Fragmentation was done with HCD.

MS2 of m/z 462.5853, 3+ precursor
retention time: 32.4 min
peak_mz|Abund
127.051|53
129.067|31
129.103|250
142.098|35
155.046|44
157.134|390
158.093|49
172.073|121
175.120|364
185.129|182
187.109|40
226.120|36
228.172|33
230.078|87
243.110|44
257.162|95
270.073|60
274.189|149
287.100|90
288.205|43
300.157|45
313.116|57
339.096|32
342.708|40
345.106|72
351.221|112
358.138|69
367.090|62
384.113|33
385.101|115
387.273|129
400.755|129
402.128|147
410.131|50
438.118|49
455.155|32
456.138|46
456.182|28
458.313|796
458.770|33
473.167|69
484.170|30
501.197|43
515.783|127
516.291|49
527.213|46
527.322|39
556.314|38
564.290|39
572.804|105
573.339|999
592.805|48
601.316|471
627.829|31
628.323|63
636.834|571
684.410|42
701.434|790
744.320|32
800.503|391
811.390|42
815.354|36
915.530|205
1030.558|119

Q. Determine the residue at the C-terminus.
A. Arginine, R.

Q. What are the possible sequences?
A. IAGNDDVKDAIVR (almost certain, 99%)

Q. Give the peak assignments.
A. 129.067 = internal AG, 157.134 = a2, 158.093 = y1-NH3, 172.073 = internal GN, 175.120 = y1, 185.129 = b2, 228.172 = internal VK, 230.078 = internal ND, 243.110 = internal AGN, 257.162 = y2-NH3, 274.189 = y2, 287.100 = internal GND, 300.157 = internal DAI, 342.708 = y6-NH3^2, 345.106 = internal NDD, 351.221 = y6^2, 358.138 = internal AGND, 387.273 = y3, 400.755 = y7^2, 402.128 = internal GNDD, 458.313 = y4, 515.783 = y9^2, 556.314 = y5-NH3, 564.290 = y10-NH3^2, 572.804 = y10^2, 573.339 = y5, 592.805 = y11-NH3^2, 601.316 = y11^2, 627.829 = y12-H2O^2, 628.323 = y12-NH3^2, 636.834 = y12^2, 684.410 = y6-NH3, 701.434 = y6, 800.503 = y7, 915.530 = y8, 1030.558 = y9

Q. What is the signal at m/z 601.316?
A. m/z 601.316 corresponds to y11^2, i.e. the last 11 residues (GNDDVKDAIVR), charge 2+.